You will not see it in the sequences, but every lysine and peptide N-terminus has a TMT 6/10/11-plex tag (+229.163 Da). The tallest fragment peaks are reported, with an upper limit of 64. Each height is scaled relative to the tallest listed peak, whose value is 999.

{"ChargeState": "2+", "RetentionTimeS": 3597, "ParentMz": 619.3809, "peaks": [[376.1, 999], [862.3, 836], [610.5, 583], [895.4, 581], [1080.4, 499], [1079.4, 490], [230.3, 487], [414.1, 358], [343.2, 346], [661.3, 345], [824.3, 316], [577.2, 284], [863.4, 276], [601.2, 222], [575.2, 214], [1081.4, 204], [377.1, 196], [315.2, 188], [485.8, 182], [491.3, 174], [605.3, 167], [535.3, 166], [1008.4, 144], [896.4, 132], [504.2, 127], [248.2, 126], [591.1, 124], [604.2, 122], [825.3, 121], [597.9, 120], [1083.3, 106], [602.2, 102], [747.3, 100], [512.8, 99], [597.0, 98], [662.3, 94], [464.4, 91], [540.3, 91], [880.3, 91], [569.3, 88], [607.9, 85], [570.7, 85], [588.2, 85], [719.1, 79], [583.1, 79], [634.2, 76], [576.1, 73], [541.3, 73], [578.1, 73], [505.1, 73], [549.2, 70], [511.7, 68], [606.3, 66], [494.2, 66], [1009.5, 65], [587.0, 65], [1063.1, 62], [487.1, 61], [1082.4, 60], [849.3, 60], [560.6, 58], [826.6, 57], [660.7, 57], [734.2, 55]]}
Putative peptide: LAYGLDK
Match confidence: possible, 50%
Competing matches: IAYGLDK (possible, 50%)
The sequence fits with Ile and with Leu.
Measured neutral mass: 1236.747 Da
Peak assignments (top candidate): a1 = 315.2 | b1 = 343.2 | y1 = 376.1 | y1 13C = 377.1 | b2 = 414.1 | a3 = 549.2 | b3 = 577.2 | b3 13C = 578.1 | y3 = 604.2 | precursor-H2O 2+ = 610.5 | b4 = 634.2 | y4 = 661.3 | y4 13C = 662.3 | b5 = 747.3 | y5 = 824.3 | y5 13C = 825.3 | b6 = 862.3 | b6 13C = 863.4 | y6 = 895.4 | y6 13C = 896.4

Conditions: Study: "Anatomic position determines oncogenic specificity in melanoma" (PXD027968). The sample under study is from Homo sapiens. Digestion: trypsin. The mass spectrometer used was Orbitrap Fusion Lumos, with CID as the fragmentation method. MS2 resolution: low (0.5 m/z tolerance).